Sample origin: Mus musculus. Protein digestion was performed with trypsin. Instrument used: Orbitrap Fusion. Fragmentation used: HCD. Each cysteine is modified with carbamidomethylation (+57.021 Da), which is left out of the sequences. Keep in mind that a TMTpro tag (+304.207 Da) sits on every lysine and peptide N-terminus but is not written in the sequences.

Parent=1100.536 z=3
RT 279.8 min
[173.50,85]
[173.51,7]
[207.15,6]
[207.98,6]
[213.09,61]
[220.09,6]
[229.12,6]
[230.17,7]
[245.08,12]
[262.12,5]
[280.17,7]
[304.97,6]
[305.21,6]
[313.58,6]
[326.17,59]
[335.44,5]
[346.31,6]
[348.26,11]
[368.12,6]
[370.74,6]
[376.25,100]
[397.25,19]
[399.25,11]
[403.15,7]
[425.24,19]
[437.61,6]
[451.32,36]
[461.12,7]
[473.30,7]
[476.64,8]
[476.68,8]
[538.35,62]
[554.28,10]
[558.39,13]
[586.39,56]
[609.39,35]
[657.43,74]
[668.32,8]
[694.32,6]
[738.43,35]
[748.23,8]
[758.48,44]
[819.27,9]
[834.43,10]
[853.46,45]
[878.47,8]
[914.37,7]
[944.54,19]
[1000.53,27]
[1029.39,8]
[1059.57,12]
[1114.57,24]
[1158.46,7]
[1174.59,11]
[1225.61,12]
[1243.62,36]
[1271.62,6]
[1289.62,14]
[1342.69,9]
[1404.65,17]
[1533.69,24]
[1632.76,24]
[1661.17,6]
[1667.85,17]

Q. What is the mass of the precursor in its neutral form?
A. Subtract 1.00728 from the m/z and multiply the result by 3: 3298.586 Da.

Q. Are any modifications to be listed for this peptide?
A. None.

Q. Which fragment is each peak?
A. 451.32 is y1 +K, 538.35 is y2 +S, 609.39 is y3 +A, 738.43 is y4 +E, 853.46 is y5 +D, 1000.53 is y6 +F, 1114.57 is y7 +N, 1243.62 is y8 +E, 1342.69 is y9 +V, 1667.85 is y12 +PDL, 834.43 is y12^2, 376.25 is b1 +A, 473.30 is b2 +P, 586.39 is b3 +L, 657.43 is b4 +A, 758.48 is b5 +T, 944.54 is b7 +GE, 1059.57 is b8 +D, 1174.59 is b9 +D, 1289.62 is b10 +D, 1404.65 is b11 +D, 1533.69 is b12 +E, 1632.76 is b13 +V, 1225.61 is y8-H2O, 1271.62 is b10-H2O, 348.26 is a1, 558.39 is a3, 213.09 is internal PD, 229.12 is internal EV, 245.08 is internal ED, 262.12 is internal NF, 326.17 is internal EVP, 403.15 is internal TGED, 425.24 is internal VPDL, 461.12 is internal DDDD, 554.28 is internal PDLVE, 305.21 is intact tag

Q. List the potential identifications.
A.
1. APLATGEDDDDEVPDLVENFDEASK [very strong]

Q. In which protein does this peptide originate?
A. Transcription factor BTF3 (Btf3, Q64152), residues 176 to 200.

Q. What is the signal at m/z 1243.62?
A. Ion y8 is the peak at m/z 1243.62: the last 8 residues (ENFDEASK), charge 1+.

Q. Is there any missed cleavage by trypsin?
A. It has none.

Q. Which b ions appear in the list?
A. b1, b2, b3, b4, b5, b7, b8, b9, b10, b11, b12 and b13.